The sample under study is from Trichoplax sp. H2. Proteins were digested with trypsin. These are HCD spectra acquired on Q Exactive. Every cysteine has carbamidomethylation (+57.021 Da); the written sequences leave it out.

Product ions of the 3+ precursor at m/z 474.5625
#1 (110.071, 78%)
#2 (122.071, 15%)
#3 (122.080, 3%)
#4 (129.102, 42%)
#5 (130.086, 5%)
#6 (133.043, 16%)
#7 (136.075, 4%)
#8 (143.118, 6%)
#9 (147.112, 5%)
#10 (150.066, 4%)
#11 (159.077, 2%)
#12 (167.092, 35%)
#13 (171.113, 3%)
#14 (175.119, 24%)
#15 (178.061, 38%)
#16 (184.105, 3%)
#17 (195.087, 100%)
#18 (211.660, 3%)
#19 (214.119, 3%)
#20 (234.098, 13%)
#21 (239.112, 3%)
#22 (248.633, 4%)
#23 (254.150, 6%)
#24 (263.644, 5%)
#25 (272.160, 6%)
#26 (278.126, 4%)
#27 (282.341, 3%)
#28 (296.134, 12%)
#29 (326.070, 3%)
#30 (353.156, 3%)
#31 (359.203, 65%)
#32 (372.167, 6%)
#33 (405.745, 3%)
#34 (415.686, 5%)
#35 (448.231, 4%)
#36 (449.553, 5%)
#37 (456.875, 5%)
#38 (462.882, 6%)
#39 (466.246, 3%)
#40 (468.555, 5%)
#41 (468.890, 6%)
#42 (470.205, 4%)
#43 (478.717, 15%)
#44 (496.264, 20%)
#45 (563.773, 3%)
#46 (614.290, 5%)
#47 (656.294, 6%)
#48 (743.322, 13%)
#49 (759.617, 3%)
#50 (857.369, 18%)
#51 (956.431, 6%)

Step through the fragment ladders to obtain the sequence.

The precursor, m/z 474.5625 with charge state 3+, has neutral mass 1420.666 Da.

The y ladder begins at 19.018 (water plus a proton) and is read from the C-terminus:
y1 175.119: +156.101 = R
y3 359.203: +184.084 = perhaps P + S (order unknown)
y4 496.264: +137.061 = H
y5 656.294: +160.030 = C(+57.02)
y6 743.322: +87.028 = S
y7 857.369: +114.047 = N
y8 956.431: +99.062 = V
Spacing between the final y ion and MH+: 465.24 = a stretch of undetermined residues

b ladder, read from the N-terminal end, beginning with a proton (1.007):
b2 195.087: +194.080 = perhaps G + H (order unknown)
b3 296.134: +101.047 = T
b4 353.156: +57.022 = G
b5 466.246: +113.090 = L/I

Result: {194.080}TGLVNSCH{184.084}R, incomplete where a mass is shown. Mass does not tell L from I, so L stands for either.

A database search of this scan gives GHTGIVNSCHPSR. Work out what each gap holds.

GH weighs 194.080, for the gap of 194.080.
PS weighs 184.085, for the gap of 184.084.
Total: 1420.663 Da calculated, 1420.666 Da from the precursor.

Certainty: 0.99
Fragment annotation:
immonium H	110.071
immonium C(cam)	133.043
internal-GI-28	143.118
internal-TG	159.077
a2	167.092
internal-GI	171.113
y1	175.119
b2	195.087
internal-VN	214.119
internal-HT	239.112
y4(2+)	248.633
internal-TGI-18	254.150
internal-TGI	272.160
b3-18	278.126
b3	296.134
b4	353.156
y3	359.203
y6(2+)	372.167
b5-18	448.231
b5	466.246
p-18(3+)	468.555
p-17(3+)	468.890
y8-17(2+)	470.205
y8(2+)	478.717
y4	496.264
y10(2+)	563.773
y11(2+)	614.290
y5	656.294
y6	743.322
y7	857.369
y8	956.431